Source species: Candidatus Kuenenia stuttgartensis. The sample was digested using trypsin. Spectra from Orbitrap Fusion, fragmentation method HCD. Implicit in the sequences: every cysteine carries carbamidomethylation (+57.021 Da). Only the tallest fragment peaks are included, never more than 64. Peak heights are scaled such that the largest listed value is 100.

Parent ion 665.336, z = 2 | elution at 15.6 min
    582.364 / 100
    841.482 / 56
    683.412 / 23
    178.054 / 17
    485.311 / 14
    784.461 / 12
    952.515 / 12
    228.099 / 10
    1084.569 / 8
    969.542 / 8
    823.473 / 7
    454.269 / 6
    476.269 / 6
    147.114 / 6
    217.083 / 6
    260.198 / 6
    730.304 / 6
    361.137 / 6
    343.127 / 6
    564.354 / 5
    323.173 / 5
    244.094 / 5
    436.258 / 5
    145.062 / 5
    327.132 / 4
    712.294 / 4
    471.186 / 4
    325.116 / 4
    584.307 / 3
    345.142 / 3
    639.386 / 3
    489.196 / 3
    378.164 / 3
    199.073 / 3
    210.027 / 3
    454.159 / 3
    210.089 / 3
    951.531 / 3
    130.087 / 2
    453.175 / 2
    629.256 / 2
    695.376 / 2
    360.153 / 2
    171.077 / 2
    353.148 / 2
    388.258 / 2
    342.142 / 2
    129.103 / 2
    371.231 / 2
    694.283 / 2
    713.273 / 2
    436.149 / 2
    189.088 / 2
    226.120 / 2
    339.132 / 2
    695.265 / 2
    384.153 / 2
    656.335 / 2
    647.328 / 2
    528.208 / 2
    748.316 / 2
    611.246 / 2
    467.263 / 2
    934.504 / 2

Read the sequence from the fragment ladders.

The precursor at m/z 665.336, charge 2+, has a neutral mass of 1328.657 Da.

y ladder, read from the C-terminal end, beginning with water plus a proton (19.018):
y1 147.114: +128.096 = K
y2 260.198: +113.084 = L/I
y3 388.258: +128.060 = Q
y4 485.311: +97.053 = P
y5 582.364: +97.053 = P
y6 683.412: +101.048 = T
y7 784.461: +101.049 = T
y8 841.482: +57.021 = G
y9 969.542: +128.060 = Q
y10 1084.569: +115.027 = D
MH+ - last y ion: 245.10 = perhaps M + N (order unknown)

b fragments, read from the N-terminus, starting with one proton (1.007):
b2 145.062: +144.055 = perhaps G + S (order unknown)
b4 361.137: +216.075 = perhaps D + T, or E + S (order unknown)
b5 489.196: +128.059 = Q
b(n) 748.316: +259.120 = perhaps K + M (order unknown)

Across the two ladders, b 145.062 to the complement of y 1084.569: 101.04 = T

Putting the steps together: <144.055>TDQGTTPPQLK. This is not a full sequence. Read L as L or I.

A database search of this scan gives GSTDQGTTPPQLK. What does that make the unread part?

144.055: GS, 144.053 by calculation
Peptide mass: 1328.657 Da (calculated).

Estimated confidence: 99%
Labelled peaks: 129.103 is y1-H2O, 130.087 is y1-NH3, 145.062 is b2, 147.114 is y1, 171.077 is ST-H2O internal, 189.088 is ST internal, 199.073 is TD-H2O internal, 217.083 is TD internal, 226.120 is PQ internal, 228.099 is b3-H2O, 244.094 is DQ internal, 260.198 is y2, 323.173 is PPQ internal, 327.132 is TDQ-H2O internal, 343.127 is b4-H2O, 345.142 is TDQ internal, 361.137 is b4, 371.231 is y3-NH3, 388.258 is y3, 436.258 is PPQL internal, 471.186 is b5-H2O, 476.269 is y9-H2O(2+), 485.311 is y4, 489.196 is b5, 528.208 is b6-H2O, 582.364 is y5, 584.307 is y11-H2O(2+), 629.256 is b7-H2O, 656.335 is prec-H2O(2+), 683.412 is y6, 730.304 is b8-H2O, 748.316 is b8, 784.461 is y7, 823.473 is y8-H2O, 841.482 is y8, 951.531 is y9-H2O, 952.515 is y9-NH3, 969.542 is y9, 1084.569 is y10